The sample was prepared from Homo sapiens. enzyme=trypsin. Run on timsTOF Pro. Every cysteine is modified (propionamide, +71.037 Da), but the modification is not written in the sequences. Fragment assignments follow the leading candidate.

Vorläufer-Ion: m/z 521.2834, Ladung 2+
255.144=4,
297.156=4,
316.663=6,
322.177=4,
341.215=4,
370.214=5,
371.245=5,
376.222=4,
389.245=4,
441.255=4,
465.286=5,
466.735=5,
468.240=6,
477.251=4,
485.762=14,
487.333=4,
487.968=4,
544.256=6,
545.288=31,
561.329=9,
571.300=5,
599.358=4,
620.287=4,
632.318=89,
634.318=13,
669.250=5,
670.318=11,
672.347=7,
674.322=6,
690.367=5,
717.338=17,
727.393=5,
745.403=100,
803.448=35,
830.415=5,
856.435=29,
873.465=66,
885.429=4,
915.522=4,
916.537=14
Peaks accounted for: y3+ 371.245; y4+ 545.288; y5+ 632.318; y5++ 316.663; y6+ 745.403; y7+ 873.465; y8++ 485.762; b3+ 297.156; y2-NH3+ 255.144; y6-H2O+ 727.393; y7-NH3+ 856.435; y8-NH3++ 477.251
Peptide call: APQISCVPR, near certain
Chemical formula: C44H76N14O13S
Monoisotopic mass: 1040.5437 Da
Intensity explained: 64%
Cleavages seen: 6 of 8
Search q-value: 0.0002
Source protein: Brevican core protein (BCAN, Q96GW7)